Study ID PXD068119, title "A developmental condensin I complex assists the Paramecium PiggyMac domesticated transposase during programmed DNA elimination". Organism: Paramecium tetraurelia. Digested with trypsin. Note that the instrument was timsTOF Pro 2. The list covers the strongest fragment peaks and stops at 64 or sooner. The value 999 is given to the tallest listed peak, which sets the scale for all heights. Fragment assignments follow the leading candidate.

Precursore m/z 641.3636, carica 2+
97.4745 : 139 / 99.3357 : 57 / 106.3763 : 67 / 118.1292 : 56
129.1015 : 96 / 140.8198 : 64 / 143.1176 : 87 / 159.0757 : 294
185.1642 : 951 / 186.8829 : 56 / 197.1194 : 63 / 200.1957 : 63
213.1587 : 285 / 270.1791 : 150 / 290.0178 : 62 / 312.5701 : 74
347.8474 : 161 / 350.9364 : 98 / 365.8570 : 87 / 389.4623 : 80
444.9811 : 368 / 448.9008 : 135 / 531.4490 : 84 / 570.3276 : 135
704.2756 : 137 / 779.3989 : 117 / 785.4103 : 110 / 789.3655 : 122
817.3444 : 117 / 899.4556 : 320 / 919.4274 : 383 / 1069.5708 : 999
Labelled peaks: 129.1015: y1-H2O, 185.1642: a2, 213.1587: b2, 270.1791: b3, 570.3276: y4, 785.4103: y6, 899.4556: y7, 1069.5708: y9
Best hit: IVGLNSQYFLK 0.99
Mods: none; Chemical formula: C61H96N14O16; Cleavages seen: 5 of 10; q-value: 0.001; Stretches of unproven order: I1-V2, S6-Q7, Y8-K11